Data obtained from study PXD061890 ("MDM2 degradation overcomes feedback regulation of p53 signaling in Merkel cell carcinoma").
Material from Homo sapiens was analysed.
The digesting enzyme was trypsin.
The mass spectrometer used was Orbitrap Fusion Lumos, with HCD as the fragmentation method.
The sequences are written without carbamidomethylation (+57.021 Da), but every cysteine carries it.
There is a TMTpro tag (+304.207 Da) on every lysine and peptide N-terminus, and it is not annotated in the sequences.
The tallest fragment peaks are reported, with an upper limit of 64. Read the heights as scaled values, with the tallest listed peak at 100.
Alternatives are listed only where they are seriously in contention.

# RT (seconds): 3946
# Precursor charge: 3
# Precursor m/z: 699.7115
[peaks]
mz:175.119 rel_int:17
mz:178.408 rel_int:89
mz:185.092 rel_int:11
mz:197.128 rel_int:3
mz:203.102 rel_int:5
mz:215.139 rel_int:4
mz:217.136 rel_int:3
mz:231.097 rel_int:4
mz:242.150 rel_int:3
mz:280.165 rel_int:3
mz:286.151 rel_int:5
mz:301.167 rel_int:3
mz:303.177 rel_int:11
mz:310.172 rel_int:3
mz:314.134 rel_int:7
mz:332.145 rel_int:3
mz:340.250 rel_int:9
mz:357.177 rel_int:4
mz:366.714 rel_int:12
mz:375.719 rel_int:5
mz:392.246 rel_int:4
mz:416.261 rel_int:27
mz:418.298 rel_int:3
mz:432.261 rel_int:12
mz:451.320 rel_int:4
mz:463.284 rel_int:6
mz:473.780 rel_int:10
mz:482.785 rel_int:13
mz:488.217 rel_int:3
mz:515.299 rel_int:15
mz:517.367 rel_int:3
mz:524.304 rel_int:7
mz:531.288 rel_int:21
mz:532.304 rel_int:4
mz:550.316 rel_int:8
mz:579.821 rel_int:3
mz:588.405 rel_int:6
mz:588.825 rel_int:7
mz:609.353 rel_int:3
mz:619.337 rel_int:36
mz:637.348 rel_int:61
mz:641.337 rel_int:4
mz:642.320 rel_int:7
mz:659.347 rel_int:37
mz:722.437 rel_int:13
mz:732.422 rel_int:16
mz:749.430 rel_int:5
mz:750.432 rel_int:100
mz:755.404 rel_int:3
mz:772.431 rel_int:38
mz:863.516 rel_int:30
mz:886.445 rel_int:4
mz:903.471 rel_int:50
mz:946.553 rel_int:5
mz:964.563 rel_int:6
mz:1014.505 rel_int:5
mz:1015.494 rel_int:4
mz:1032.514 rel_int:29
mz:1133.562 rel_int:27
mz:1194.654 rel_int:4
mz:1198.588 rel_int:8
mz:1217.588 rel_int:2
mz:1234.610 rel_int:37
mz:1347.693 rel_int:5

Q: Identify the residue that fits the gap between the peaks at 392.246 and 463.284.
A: With a residue mass of 71.037, alanine (A) matches the gap of 71.038.

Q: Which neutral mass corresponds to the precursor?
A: M = (m/z − 1.00728) × 3 = 2096.113 Da.

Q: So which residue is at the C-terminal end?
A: Arginine (R)

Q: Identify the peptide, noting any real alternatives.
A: SASSLITTEMLQDIQR
Confidence: 99%
Other contenders: none

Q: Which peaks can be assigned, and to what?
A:
  175.119 y1
  303.177 y2
  416.261 y3
  531.288 y4
  659.347 y5
  772.431 y6
  903.471 y7
  1032.514 y8
  1133.562 y9
  1234.610 y10
  1347.693 y11
  392.246 b1
  463.284 b2
  550.316 b3
  637.348 b4
  750.432 b5
  863.516 b6
  964.563 b7
  1194.654 b9
  286.151 y2-NH3
  641.337 y5-H2O
  642.320 y5-NH3
  755.404 y6-NH3
  886.445 y7-NH3
  1014.505 y8-H2O
  1015.494 y8-NH3
  1217.588 y10-NH3
  532.304 b3-H2O
  619.337 b4-H2O
  732.422 b5-H2O
  946.553 b7-H2O
  609.353 a4
  722.437 a5
  185.092 internal TT-H2O
  197.128 internal IT-H2O
  203.102 internal TT
  215.139 internal IT
  231.097 internal TE
  242.150 internal LQ
  314.134 internal TTE-H2O
  332.145 internal TTE
  357.177 internal LQD
  488.217 internal MLQD